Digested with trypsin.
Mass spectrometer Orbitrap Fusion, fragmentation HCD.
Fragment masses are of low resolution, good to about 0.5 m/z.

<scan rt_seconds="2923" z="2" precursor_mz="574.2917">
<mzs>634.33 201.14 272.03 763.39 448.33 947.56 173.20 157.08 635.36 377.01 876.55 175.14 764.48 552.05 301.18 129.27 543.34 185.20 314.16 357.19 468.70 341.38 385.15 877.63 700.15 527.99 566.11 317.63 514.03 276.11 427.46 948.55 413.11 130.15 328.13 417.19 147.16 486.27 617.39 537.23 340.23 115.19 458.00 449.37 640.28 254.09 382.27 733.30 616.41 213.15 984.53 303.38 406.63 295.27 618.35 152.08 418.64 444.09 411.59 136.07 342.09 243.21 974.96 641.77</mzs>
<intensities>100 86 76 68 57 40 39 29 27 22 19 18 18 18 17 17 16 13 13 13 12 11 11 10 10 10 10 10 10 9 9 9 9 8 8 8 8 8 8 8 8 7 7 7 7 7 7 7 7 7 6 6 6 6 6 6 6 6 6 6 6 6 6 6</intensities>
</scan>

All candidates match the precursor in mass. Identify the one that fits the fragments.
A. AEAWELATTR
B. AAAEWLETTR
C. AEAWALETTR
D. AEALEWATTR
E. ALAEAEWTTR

Option D.

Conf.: almost certain
Annotated peaks: 634.33 -> y(5), 201.14 -> b(2), 272.03 -> b(3), 763.39 -> y(6), 448.33 -> y(4), 947.56 -> y(8), 173.20 -> a(2), 157.08 -> y(1)-H2O, 635.36 -> y(5) M+1, 377.01 -> y(3), 876.55 -> y(7), 175.14 -> y(1), 764.48 -> y(6) M+1, 357.19 -> a(4), 385.15 -> b(4), 877.63 -> y(7) M+1, 700.15 -> b(6), 566.11 -> prec-NH3++, 317.63 -> y(5)++, 276.11 -> y(2), 948.55 -> y(8) M+1, 617.39 -> y(5)-NH3, 449.37 -> y(4) M+1, 254.09 -> b(3)-H2O, 382.27 -> y(6)++, 616.41 -> y(5)-H2O